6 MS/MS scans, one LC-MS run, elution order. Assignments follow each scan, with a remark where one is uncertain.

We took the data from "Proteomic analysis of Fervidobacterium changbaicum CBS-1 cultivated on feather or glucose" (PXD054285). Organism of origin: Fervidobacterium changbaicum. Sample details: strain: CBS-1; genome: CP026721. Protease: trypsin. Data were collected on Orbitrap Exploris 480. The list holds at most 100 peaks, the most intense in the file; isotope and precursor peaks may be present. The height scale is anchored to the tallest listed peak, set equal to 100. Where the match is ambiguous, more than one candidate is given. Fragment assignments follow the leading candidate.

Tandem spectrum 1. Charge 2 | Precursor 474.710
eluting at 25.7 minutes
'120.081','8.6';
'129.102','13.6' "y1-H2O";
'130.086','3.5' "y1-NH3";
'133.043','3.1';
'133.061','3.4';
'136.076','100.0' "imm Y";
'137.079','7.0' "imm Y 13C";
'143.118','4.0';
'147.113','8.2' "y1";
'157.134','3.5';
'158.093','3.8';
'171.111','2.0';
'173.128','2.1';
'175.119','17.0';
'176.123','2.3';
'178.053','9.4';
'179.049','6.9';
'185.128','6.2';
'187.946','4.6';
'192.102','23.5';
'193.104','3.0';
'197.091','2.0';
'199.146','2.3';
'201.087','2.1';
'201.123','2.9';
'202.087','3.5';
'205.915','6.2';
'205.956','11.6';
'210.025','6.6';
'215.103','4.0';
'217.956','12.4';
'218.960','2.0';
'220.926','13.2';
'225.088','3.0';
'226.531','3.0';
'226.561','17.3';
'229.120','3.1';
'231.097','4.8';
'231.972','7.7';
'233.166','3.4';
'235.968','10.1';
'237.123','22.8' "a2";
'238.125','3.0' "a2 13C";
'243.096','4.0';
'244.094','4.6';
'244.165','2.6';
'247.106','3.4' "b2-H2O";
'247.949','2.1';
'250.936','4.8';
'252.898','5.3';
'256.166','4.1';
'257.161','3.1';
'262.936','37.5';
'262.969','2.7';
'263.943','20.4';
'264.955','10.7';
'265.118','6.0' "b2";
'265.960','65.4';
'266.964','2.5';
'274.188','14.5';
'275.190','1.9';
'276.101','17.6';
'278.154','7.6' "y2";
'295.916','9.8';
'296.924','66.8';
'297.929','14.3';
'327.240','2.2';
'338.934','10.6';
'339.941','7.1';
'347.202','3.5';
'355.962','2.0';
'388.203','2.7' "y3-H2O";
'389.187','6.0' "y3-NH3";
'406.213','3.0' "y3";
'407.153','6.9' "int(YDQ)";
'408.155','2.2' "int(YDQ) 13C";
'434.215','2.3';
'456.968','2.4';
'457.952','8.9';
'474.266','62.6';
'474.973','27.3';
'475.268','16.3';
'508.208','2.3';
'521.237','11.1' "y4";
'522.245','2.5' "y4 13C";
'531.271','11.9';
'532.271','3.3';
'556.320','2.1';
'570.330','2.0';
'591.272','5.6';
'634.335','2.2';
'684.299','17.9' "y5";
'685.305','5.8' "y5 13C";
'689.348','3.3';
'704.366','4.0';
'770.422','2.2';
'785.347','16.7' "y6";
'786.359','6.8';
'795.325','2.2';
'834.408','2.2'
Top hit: YTYDQMK 0.95

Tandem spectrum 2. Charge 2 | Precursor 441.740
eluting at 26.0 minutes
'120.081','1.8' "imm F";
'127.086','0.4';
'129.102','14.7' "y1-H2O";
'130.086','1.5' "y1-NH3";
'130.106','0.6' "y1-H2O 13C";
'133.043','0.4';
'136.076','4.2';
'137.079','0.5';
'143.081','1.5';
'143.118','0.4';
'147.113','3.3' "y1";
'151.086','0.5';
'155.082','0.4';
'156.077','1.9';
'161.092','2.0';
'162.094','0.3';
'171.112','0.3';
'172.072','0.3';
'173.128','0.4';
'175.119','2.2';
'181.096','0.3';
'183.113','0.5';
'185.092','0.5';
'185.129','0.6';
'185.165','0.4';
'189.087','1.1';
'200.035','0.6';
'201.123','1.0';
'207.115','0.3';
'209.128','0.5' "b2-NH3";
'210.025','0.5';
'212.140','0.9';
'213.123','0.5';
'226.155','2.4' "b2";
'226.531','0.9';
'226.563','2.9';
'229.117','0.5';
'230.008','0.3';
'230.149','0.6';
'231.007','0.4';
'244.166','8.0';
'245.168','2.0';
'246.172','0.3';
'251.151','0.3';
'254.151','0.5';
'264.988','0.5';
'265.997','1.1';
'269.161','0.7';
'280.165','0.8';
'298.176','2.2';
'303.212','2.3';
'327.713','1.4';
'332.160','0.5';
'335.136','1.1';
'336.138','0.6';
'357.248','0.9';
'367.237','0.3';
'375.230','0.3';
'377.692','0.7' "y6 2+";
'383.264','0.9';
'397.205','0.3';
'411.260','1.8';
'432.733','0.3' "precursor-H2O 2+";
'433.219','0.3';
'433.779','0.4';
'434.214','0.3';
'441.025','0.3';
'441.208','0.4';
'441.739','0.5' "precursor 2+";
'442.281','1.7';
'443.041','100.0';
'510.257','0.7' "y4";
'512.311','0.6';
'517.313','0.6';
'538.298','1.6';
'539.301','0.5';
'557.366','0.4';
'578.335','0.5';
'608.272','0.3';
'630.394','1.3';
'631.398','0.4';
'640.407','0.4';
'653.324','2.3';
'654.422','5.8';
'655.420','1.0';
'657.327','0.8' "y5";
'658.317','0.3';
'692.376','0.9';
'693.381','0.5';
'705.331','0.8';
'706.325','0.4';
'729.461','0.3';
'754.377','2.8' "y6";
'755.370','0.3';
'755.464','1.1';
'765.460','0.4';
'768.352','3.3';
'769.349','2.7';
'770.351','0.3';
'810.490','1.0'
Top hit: KPFSFEK 0.35

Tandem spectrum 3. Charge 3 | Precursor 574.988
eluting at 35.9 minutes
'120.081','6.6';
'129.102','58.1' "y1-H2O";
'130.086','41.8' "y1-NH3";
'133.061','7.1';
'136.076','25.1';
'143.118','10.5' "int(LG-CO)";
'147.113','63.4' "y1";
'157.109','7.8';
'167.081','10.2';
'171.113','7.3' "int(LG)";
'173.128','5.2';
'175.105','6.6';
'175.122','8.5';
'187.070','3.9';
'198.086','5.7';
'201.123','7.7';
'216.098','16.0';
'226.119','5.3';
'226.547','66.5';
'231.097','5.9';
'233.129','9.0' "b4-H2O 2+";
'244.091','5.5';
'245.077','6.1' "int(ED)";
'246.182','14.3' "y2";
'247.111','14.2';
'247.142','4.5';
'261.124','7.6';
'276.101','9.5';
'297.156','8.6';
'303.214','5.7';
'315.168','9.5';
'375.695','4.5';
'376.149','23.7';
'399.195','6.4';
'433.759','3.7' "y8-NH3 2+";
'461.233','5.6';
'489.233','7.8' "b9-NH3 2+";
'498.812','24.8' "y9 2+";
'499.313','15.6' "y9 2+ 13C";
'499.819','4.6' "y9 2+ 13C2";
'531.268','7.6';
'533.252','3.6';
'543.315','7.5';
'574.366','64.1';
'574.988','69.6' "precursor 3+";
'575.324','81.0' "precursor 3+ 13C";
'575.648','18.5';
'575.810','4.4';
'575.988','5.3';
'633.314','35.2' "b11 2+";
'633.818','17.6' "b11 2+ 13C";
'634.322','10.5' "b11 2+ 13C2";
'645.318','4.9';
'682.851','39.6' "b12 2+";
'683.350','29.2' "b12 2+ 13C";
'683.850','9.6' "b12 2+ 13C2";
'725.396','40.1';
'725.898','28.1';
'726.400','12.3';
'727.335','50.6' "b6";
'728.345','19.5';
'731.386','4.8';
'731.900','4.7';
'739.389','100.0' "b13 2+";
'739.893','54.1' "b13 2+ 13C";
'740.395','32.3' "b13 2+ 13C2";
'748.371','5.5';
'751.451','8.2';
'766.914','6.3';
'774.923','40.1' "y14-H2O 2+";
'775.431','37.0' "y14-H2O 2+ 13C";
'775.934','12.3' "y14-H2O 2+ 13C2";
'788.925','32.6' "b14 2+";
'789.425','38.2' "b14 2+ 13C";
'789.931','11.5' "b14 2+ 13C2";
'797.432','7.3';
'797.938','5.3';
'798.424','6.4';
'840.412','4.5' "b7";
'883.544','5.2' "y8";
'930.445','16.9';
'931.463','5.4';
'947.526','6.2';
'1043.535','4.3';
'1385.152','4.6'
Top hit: RPTQEDLGPRDVLVK 0.90

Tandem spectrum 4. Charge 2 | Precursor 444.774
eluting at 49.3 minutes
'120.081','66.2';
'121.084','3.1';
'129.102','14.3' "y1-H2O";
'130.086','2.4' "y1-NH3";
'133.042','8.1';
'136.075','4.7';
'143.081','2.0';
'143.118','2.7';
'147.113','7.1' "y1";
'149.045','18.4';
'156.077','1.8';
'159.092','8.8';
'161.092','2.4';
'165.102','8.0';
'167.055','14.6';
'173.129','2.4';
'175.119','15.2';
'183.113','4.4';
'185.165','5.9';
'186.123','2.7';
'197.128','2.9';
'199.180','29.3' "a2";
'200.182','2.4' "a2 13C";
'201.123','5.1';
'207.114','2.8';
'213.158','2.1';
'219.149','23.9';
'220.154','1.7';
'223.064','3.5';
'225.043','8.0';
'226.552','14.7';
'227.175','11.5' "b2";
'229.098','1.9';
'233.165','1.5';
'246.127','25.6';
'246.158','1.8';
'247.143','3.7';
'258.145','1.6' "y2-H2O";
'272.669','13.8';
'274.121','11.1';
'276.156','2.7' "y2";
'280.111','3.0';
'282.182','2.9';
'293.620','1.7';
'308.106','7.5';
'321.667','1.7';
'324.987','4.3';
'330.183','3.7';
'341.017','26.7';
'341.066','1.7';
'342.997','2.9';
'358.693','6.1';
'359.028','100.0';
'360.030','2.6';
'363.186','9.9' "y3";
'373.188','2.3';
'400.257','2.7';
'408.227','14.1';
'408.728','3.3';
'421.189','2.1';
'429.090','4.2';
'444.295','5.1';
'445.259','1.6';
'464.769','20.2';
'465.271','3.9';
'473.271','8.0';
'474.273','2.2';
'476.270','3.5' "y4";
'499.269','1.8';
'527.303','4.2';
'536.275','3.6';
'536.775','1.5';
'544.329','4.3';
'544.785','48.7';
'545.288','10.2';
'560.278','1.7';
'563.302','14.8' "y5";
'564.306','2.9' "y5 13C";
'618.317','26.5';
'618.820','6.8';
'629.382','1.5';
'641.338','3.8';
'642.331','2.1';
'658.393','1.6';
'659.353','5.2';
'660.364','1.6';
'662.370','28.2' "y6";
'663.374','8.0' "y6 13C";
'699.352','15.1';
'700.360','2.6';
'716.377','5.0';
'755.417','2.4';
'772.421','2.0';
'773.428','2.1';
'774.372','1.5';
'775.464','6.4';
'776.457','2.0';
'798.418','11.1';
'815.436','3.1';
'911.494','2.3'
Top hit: LLVSISEK 0.90
Further peaks fit a co-eluting peptide: VFC[+57.0215]LVGDVNRR, charge 3, m/z 445.57; its peaks: y1 175.119, b2 247.143, y3 445.259, y4 544.329, y5 659.353, y6 716.377

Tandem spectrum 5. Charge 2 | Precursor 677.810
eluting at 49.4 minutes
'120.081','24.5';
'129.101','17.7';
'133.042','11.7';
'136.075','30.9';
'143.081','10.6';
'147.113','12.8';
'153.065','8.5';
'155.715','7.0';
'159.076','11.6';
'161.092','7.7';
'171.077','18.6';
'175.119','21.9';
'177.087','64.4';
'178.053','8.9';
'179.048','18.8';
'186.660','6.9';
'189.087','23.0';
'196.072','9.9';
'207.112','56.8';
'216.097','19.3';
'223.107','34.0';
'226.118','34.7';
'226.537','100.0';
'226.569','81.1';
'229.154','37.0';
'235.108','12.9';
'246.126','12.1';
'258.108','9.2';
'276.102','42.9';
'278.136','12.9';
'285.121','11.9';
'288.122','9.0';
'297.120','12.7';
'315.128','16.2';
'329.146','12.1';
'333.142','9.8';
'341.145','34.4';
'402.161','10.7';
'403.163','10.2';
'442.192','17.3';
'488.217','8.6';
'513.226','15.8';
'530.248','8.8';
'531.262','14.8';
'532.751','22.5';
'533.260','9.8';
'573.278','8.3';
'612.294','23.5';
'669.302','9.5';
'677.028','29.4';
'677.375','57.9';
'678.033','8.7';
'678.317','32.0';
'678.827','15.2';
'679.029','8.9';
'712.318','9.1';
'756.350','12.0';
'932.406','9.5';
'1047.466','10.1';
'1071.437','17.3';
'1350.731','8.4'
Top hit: none found

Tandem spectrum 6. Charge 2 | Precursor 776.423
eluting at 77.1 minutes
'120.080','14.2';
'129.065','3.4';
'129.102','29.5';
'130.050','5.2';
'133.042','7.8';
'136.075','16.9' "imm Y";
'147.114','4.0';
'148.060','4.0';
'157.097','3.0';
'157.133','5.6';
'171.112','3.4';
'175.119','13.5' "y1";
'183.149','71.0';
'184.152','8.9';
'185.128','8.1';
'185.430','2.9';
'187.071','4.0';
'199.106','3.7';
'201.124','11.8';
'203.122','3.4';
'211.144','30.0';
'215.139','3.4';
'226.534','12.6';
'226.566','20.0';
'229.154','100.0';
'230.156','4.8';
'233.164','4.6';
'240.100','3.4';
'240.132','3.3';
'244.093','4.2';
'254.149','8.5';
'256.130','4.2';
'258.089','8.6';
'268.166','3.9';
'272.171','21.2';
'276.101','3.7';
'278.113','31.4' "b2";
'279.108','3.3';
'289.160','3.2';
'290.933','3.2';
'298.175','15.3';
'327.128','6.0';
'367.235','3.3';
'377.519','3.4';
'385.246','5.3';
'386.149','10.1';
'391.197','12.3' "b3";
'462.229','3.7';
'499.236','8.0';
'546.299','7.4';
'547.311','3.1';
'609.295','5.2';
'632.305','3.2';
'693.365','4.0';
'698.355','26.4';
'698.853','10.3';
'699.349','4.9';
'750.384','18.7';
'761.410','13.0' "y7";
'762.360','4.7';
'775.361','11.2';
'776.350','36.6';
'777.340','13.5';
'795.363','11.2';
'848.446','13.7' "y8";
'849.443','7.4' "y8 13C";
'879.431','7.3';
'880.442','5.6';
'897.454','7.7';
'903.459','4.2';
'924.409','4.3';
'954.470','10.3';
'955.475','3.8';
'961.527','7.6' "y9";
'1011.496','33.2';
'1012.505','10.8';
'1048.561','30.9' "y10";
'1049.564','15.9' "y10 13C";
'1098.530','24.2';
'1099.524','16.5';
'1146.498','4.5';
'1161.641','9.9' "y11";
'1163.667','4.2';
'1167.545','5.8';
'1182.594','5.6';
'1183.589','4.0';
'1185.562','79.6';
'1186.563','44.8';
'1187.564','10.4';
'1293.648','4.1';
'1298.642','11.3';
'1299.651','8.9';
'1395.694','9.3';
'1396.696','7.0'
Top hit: YNLISLSPTISSTR 0.98